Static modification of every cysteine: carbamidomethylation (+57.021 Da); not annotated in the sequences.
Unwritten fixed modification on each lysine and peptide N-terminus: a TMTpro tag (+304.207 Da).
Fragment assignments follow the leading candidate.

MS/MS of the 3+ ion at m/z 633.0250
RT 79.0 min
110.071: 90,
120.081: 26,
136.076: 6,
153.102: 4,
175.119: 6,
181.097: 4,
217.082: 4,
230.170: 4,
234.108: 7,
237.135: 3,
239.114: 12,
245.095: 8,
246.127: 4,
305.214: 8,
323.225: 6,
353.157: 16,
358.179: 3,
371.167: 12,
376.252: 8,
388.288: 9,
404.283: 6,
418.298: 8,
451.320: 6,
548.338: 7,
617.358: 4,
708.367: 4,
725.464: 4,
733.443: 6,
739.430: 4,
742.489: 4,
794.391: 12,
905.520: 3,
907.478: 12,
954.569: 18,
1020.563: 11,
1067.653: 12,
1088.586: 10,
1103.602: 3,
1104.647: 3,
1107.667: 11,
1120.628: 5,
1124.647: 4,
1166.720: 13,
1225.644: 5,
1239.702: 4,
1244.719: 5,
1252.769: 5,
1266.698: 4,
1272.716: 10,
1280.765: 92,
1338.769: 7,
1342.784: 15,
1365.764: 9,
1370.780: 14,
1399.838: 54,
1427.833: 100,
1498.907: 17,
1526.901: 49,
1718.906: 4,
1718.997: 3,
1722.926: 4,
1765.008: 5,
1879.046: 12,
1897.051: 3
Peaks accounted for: 234.11 [y2 +TN] | 371.17 [y3 +H] | 376.25 [b1 +A] | 742.49 [b4 +PIR] | 954.57 [b6 +PD] | 1067.65 [b7 +I] | 1166.72 [b8 +V] | 1280.77 [b9 +N] | 1427.83 [b10 +F] | 1526.90 [b11 +V] | 1765.01 [b13 +HT] | 217.08 [y2-NH3] | 353.16 [y3-H2O] | 725.46 [b4-NH3] | 1252.77 [a9] | 1399.84 [a10] | 1498.91 [a11] | 1897.05 [precursor] | 237.14 [int. VH] | 239.11 [int. HT] | 110.07 [imm. H] | 120.08 [imm. F] | 305.21 [tag ion]
Leading candidate: APIRPDIVNFVHTN (confident)
Modifications: only the fixed ones; Elemental formula: C80[13C]7H138N22[15N]2O23; Monoisotopic mass: 1896.0542 Da; Bonds covered: 10 of 13; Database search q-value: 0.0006; Observed mass: 1896.053 Da; Order not shown by the fragments: P2-R4, P5-D6

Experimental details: The sample derives from Rattus norvegicus. Recorded for this sample: material: hippocampus; time: young adult (8 weeks old at start); tmt mix: ethanol gavage and water gavage rats; fraction: 8. The proteins underwent trypsin digestion. Spectra were acquired on Q Exactive HF.